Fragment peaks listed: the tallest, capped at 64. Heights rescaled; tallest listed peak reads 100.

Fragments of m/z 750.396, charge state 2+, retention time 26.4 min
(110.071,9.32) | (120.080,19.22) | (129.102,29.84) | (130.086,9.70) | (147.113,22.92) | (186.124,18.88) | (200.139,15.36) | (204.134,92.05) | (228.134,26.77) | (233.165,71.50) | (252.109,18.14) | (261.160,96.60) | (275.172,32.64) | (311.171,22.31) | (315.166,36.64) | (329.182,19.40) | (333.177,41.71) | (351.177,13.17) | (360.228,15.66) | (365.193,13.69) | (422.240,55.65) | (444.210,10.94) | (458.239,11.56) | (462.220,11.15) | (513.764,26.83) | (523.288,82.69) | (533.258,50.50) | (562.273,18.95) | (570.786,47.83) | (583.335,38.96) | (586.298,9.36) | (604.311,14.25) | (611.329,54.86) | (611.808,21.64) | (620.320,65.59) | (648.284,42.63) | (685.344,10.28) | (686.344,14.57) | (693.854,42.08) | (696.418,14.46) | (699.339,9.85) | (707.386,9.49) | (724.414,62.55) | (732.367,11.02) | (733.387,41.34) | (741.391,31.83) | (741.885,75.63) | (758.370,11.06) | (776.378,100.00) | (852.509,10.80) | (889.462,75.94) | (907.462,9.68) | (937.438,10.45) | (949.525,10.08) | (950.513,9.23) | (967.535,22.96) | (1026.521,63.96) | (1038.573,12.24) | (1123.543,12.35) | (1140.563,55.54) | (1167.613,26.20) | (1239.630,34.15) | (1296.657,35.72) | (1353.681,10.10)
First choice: LFVNHIKDAEEGK (0.99)
Modified residues: none
Formula: C67H106N18O21
Protein's organism: Prevotella intermedia
Observed mass: 1498.777 Da
Order not shown by the fragments: none
What each peak is: imm(H) 110.071 | imm(F) 120.080 | y1-H2O 129.102 | y1-NH3 130.086 | y1 147.113 | y2-H2O 186.124 | y2 204.134 | a2 233.165 | NH internal 252.109 | b2 261.160 | y3-H2O 315.166 | y3 333.177 | VNH internal 351.177 | b3 360.228 | NHI internal 365.193 | y4-H2O 444.210 | y4 462.220 | y9^2 513.764 | y5 533.258 | y10-NH3^2 562.273 | y10^2 570.786 | a5 583.335 | b5 611.329 | y11-NH3^2 611.808 | y11^2 620.320 | y6 648.284 | y12-NH3^2 685.344 | y12^2 693.854 | a6 696.418 | b6-NH3 707.386 | b6 724.414 | precursor-H2O^2 741.391 | precursor-NH3^2 741.885 | y7-H2O 758.370 | y7 776.378 | b7 852.509 | y8 889.462 | b8-H2O 949.525 | b8-NH3 950.513 | b8 967.535 | y9 1026.521 | b9 1038.573 | y10-NH3 1123.543 | y10 1140.563 | b10 1167.613 | y11 1239.630 | b11 1296.657 | b12 1353.681

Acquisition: The biological source of the sample is Prevotella intermedia ATCC 25611 = DSM 20706. Enzymatic digestion was performed using trypsin. Data were collected on Orbitrap Fusion Lumos.